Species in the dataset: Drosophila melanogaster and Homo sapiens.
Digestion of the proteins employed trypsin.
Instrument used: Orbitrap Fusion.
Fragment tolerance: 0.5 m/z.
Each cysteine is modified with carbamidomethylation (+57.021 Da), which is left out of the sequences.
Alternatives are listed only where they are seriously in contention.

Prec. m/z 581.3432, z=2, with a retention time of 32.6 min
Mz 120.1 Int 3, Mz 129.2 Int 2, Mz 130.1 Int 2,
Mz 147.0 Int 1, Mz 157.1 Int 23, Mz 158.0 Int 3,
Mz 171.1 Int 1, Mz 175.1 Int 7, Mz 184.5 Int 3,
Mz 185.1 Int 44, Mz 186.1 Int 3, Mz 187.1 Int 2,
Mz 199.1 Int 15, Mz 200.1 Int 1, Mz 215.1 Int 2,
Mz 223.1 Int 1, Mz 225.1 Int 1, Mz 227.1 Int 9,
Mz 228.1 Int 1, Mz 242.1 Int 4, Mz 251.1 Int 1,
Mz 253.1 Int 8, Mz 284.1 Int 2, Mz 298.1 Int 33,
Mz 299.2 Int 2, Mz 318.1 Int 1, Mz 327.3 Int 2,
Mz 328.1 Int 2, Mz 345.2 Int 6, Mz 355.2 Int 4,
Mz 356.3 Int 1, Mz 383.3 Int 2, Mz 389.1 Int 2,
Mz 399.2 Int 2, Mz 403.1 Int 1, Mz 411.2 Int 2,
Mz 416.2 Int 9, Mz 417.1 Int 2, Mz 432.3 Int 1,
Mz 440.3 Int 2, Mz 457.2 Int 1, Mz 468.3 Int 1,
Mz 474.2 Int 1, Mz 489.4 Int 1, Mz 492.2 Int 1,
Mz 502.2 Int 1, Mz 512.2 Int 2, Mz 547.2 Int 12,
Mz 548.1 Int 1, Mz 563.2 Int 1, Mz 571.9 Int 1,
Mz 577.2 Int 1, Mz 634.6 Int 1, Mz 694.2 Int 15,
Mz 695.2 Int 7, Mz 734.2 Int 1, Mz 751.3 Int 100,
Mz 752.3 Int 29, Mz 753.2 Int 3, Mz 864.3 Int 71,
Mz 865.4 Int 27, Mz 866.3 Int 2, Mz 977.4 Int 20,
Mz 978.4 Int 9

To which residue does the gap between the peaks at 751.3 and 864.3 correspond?
The two peaks differ by 113.0; this matches leucine or isoleucine (L/I), residue mass 113.1.

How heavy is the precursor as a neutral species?
1160.672 Da, where the mass equals 2 times (m/z − 1.00728).

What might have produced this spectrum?
ALILGFMAGLR - 99%

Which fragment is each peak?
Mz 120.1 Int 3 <immonium F>, Mz 129.2 Int 2 <unassigned>, Mz 130.1 Int 2 <unassigned>,
Mz 147.0 Int 1 <unassigned>, Mz 157.1 Int 23 <a2>, Mz 158.0 Int 3 <unassigned>,
Mz 171.1 Int 1 <unassigned>, Mz 175.1 Int 7 <y1>, Mz 184.5 Int 3 <unassigned>,
Mz 185.1 Int 44 <b2>, Mz 186.1 Int 3 <unassigned>, Mz 187.1 Int 2 <unassigned>,
Mz 199.1 Int 15 <unassigned>, Mz 200.1 Int 1 <unassigned>, Mz 215.1 Int 2 <unassigned>,
Mz 223.1 Int 1 <unassigned>, Mz 225.1 Int 1 <unassigned>, Mz 227.1 Int 9 <unassigned>,
Mz 228.1 Int 1 <unassigned>, Mz 242.1 Int 4 <unassigned>, Mz 251.1 Int 1 <unassigned>,
Mz 253.1 Int 8 <unassigned>, Mz 284.1 Int 2 <unassigned>, Mz 298.1 Int 33 <b3>,
Mz 299.2 Int 2 <unassigned>, Mz 318.1 Int 1 <unassigned>, Mz 327.3 Int 2 <y3-H2O>,
Mz 328.1 Int 2 <unassigned>, Mz 345.2 Int 6 <y3>, Mz 355.2 Int 4 <unassigned>,
Mz 356.3 Int 1 <unassigned>, Mz 383.3 Int 2 <a4>, Mz 389.1 Int 2 <unassigned>,
Mz 399.2 Int 2 <y4-NH3>, Mz 403.1 Int 1 <unassigned>, Mz 411.2 Int 2 <unassigned>,
Mz 416.2 Int 9 <y4>, Mz 417.1 Int 2 <y4 M+1>, Mz 432.3 Int 1 <unassigned>,
Mz 440.3 Int 2 <a5>, Mz 457.2 Int 1 <unassigned>, Mz 468.3 Int 1 <unassigned>,
Mz 474.2 Int 1 <unassigned>, Mz 489.4 Int 1 <unassigned>, Mz 492.2 Int 1 <unassigned>,
Mz 502.2 Int 1 <unassigned>, Mz 512.2 Int 2 <unassigned>, Mz 547.2 Int 12 <y5>,
Mz 548.1 Int 1 <y5 M+1>, Mz 563.2 Int 1 <unassigned>, Mz 571.9 Int 1 <unassigned>,
Mz 577.2 Int 1 <unassigned>, Mz 634.6 Int 1 <unassigned>, Mz 694.2 Int 15 <y6>,
Mz 695.2 Int 7 <y6 M+1>, Mz 734.2 Int 1 <unassigned>, Mz 751.3 Int 100 <y7>,
Mz 752.3 Int 29 <y7 M+1>, Mz 753.2 Int 3 <unassigned>, Mz 864.3 Int 71 <y8>,
Mz 865.4 Int 27 <y8 M+1>, Mz 866.3 Int 2 <unassigned>, Mz 977.4 Int 20 <y9>,
Mz 978.4 Int 9 <y9 M+1>